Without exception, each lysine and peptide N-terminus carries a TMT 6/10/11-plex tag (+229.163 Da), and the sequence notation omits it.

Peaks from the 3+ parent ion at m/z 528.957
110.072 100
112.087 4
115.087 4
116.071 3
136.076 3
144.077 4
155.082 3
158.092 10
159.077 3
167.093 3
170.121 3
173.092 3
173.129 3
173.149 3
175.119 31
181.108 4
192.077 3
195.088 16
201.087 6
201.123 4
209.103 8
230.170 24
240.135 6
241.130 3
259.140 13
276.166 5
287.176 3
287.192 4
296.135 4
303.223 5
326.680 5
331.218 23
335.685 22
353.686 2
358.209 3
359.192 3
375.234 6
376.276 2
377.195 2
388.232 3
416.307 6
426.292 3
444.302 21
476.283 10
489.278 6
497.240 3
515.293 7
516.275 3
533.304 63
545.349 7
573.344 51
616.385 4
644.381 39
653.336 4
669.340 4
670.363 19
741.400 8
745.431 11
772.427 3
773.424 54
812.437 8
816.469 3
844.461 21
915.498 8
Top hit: TIEAEAAHGTVTR
Confidence: 0.80
Competing matches: TLEAEAAHGTVTR, probability 0.20
Leucine and isoleucine cannot be told apart here.
Measured neutral mass: 1583.849 Da
Assigned peaks, taking the likeliest candidate: immonium H 110.072, immonium R-NH3 112.087, y1-NH3 158.092, internal GT 159.077, internal HG-CO 167.093, internal EA-CO 173.092, internal TV-CO 173.129, y1 175.119, internal AH-CO 181.108, internal HG 195.088, internal EA 201.087, internal TV 201.123, internal AH 209.103, whole tag 230.170, y2-NH3 259.140, y2 276.166, internal HGT 296.135, a1 303.223, y6-H2O++ 326.680, b1 331.218, y6++ 335.685, y3-NH3 358.209, internal GTVT 359.192, y3 375.234, a2 416.307, b2-H2O 426.292, b2 444.302, y4 476.283, y5-H2O 515.293, y5-NH3 516.275, y5 533.304, a3 545.349, b3 573.344, a4 616.385, b4 644.381, y6-NH3 653.336, y6 670.363, y7 741.400, a5 745.431, b5 773.424, y8 812.437, a6 816.469, b6 844.461, b7 915.498

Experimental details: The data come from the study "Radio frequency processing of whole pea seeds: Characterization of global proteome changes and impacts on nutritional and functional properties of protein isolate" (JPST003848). The specimen is from Lathyrus oleraceus subsp. oleraceus. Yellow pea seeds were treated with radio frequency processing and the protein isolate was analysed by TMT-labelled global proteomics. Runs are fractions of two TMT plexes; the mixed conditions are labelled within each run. Sample conditions: material: seed protein isolate. Protease for the digest: trypsin. The measurements used Q Exactive as the mass spectrometer and HCD for fragmentation.